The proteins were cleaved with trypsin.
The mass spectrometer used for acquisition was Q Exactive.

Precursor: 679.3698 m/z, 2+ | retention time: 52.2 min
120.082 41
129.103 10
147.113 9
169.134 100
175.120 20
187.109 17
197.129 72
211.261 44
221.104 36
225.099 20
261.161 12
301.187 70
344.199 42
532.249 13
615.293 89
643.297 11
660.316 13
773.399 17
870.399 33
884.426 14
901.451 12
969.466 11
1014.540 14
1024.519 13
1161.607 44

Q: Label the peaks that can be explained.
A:
147.113: y1
301.187: y3
532.249: y5
660.316: y6
773.399: y7
901.451: y8
1014.540: y9
1161.607: y10
197.129: b2
344.199: b3
129.103: y1-H2O
187.109: y2-NH3
643.297: y6-NH3
884.426: y8-NH3
169.134: a2
261.161: int FL
120.082: immonium F

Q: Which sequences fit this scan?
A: PVFLQLQC[+57.0215]APGK (almost certain, 99%)

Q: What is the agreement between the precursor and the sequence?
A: The calculated value is m/z 679.3685, and the resulting error is +2.0 ppm.

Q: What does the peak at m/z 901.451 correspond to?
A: Identity of m/z 901.451: y8 - the last 8 residues (QLQCAPGK), charge 1+.

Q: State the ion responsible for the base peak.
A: The ion a2 accounts for m/z 169.134: the first 2 residues (PV), charge 1+, minus CO.